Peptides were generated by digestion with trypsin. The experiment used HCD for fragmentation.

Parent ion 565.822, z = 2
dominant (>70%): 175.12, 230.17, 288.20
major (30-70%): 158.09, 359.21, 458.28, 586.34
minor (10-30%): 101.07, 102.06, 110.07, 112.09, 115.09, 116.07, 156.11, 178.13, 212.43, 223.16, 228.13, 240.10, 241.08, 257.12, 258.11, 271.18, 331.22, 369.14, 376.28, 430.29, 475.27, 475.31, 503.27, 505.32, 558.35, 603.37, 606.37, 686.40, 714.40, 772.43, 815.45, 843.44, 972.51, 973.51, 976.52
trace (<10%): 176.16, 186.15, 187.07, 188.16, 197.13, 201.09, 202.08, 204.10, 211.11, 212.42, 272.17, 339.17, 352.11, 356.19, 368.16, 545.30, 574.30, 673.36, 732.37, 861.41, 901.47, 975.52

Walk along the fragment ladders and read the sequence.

The precursor at m/z 565.822 with charge 2+ has a neutral mass of 1129.629 Da.

Start at 19.018 (water plus a proton) and follow the y series from the C-terminus:
y1 175.12: +156.10 = R
y2 288.20: +113.08 = L/I
y4 545.30: +257.10 = a gap that could be A + W, or C(+57.02) + P, or E + Q
y5 673.36: +128.06 = Q
y6 772.43: +99.07 = V
Last y ion to MH+: 358.21 = E with the terminal +229.16

b series, N-terminal residue first, counted from a proton (1.007):
b1 359.21: +358.20 = E with the terminal +229.16
b2 458.28: +99.07 = V
b3 586.34: +128.06 = Q
b4 714.40: +128.06 = Q
b5 843.44: +129.04 = E
The whole peptide (MH+ - H2O) lies 269.19 above the last b ion, matching a gap that could be L/I + R

The peptide matched here is [TMT6plex]-EVQQELR; its mass is calculated as 1129.629 Da. Note that the steps do not separate L from I.

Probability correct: 0.99
Identified fragments: imm(Q) = 101.07 | imm(E) = 102.06 | imm(R-NH3) = 112.09 | y1-NH3 = 158.09 | y1 = 175.12 | int(VQ) = 228.13 | intact tag = 230.17 | int(QE-H2O) = 240.10 | int(QQ) = 257.12 | int(QE) = 258.11 | y2-NH3 = 271.18 | y2 = 288.20 | a1 = 331.22 | int(VQQ) = 356.19 | b1 = 359.21 | a2 = 430.29 | b2 = 458.28 | y4 = 545.30 | a3 = 558.35 | b3 = 586.34 | y5 = 673.36 | a4 = 686.40 | b4 = 714.40 | y6 = 772.43 | a5 = 815.45 | b5 = 843.44